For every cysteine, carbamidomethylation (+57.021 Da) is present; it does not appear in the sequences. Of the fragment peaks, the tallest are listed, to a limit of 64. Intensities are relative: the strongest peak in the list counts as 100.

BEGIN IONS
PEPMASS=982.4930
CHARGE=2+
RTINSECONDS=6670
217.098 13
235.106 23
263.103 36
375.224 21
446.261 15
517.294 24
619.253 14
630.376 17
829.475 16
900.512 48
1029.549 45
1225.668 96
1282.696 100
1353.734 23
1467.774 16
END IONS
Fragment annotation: a2 (235.106); b2 (263.103); y3 (375.224); y4 (446.261); y5 (517.294); y6 (630.376); y8 (829.475); y9 (900.512); y10 (1029.549); y12 (1225.668); y13 (1282.696); y14 (1353.734); y15 (1467.774)
Proposed peptide: FDFSNAGPVEAAQLAAVEK
Estimated probability: 99%
Mods: none; Chemical formula: C88H134N22O29; Precursor mass error: +1.4 ppm; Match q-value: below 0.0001; Protein match: Alanine--tRNA ligase (CHLRE_02g143200v5, A0A2K3E3Y9); Location: 842-860; Residues whose order the peaks leave open: F1-D2, F3-S4, P8-V9, A12-Q13, V17-K19

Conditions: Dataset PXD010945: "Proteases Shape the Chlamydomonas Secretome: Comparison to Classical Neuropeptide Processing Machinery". The sample was prepared from Chlamydomonas reinhardtii. Sample conditions: material: soluble secretome of mating gametes; extract: SDS-PAGE gel slice, tryptic digest. Enzyme: trypsin. Acquisition was done on Orbitrap Fusion.